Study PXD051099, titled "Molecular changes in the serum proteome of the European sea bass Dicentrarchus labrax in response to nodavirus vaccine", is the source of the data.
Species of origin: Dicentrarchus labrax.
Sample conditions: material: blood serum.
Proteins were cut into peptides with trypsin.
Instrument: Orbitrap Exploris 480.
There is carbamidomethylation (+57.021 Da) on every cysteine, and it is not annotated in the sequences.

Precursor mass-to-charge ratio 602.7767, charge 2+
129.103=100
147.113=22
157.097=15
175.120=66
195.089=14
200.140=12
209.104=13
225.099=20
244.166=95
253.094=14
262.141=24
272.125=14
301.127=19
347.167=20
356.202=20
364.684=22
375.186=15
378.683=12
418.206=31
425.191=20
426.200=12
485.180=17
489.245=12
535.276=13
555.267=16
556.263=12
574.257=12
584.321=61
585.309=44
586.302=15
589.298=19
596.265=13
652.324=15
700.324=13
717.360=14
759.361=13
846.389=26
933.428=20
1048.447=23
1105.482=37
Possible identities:
1) VGDSEQGQAAKD, probability 99%
Modifications: none
Calculated monoisotopic mass: 1203.5368 Da
Backbone bonds with an ion: 7 of 11
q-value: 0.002
Species: Dicentrarchus labrax
Neutral mass: 1203.539 Da
Order not fixed by the main ion series: G7-A10, K11-D12
Fragment matches: 129.103 is a2, 157.097 is b2, 262.141 is y2, 272.125 is b3, 589.298 is y6, 700.324 is y7-NH3, 717.360 is y7, 846.389 is y8, 933.428 is y9, 1048.447 is y10, 1105.482 is y11